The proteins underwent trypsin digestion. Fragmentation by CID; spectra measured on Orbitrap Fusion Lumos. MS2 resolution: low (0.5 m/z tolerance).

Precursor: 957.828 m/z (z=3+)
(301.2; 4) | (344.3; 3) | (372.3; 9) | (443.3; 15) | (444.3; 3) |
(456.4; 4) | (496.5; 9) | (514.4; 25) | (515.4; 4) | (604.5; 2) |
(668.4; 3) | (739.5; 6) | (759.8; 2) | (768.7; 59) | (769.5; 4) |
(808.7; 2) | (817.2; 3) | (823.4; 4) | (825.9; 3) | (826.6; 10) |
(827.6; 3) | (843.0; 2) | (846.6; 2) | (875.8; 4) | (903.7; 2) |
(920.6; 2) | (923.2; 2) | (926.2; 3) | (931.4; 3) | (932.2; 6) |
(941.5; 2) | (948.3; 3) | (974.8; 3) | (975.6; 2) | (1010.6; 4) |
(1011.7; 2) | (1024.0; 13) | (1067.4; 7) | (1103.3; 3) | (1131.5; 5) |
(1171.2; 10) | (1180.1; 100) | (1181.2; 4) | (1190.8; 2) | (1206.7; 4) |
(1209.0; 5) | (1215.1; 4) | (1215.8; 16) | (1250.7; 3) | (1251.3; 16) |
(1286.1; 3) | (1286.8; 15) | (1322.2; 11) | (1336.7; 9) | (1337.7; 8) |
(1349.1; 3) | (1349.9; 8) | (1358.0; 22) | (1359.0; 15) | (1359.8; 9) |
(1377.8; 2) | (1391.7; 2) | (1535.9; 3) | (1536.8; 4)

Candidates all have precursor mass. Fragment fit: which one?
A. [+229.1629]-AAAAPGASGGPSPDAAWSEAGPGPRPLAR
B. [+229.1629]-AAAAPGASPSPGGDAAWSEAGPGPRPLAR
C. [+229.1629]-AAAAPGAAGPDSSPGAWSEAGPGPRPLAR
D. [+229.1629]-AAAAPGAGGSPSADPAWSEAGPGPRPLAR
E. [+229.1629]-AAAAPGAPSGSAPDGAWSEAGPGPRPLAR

B, which is [+229.1629]-AAAAPGASPSPGGDAAWSEAGPGPRPLAR. Compare the matched b and y ions: 23 for A, 27 for B, 17 for C, 17 for D and 19 for E.

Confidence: almost certain, 99%
Annotated peaks:
456.4  y4
920.6  y9
496.5  y10(2+)
1535.9  y15
768.7  y15(2+)
825.9  y16(2+)
1024.0  y21(2+)
1215.1  y26(2+)
1250.7  y27(2+)
1286.1  y28(2+)
301.2  b1
372.3  b2
443.3  b3
514.4  b4
668.4  b6
739.5  b7
826.6  b8
1010.6  b10
1336.7  b14
903.7  y9-17
1190.8  y12-17
344.3  a2
444.3  b3 13C
515.4  b4 13C
827.6  b8 13C
1011.7  b10 13C
1337.7  b14 13C